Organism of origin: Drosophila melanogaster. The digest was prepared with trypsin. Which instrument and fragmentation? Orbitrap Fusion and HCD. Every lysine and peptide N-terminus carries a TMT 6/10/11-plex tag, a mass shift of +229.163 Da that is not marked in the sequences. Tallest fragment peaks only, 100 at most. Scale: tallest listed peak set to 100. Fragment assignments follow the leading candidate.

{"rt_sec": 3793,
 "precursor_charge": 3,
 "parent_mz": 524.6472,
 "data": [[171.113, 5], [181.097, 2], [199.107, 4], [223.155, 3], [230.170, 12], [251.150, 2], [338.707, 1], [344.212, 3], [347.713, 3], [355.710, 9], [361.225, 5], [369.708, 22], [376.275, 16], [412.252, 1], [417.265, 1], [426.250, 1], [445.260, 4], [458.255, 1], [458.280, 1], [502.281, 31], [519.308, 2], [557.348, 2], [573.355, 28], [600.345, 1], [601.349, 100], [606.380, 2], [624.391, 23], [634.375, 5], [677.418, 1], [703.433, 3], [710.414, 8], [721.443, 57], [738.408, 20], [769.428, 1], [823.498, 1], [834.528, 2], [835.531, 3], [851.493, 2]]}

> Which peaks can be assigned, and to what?
376.275,y1
624.391,y3
721.443,y4
361.225,y4^2
834.528,y5
344.212,b1
445.260,b2
502.281,b3
601.349,b4
738.408,b5
369.708,b5^2
851.493,b6
426.250,b6^2
606.380,y3-18
703.433,y4-18
417.265,a2
573.355,a4
710.414,a5
823.498,a6
171.113,int. PT-28
181.097,int. PT-18
199.107,int. PT
223.155,int. HL-28
251.150,int. HL
230.170,tag ion
835.531,y5 isotope

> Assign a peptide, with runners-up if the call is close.
NTGVHLPTFK
P(correct): 0.99

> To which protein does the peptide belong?
Filamin-A (cher, Q9VEN1), residues 2109 to 2118 (shared; other genes: 2).

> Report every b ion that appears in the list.
b1, b2, b3, b4, b5 and b6.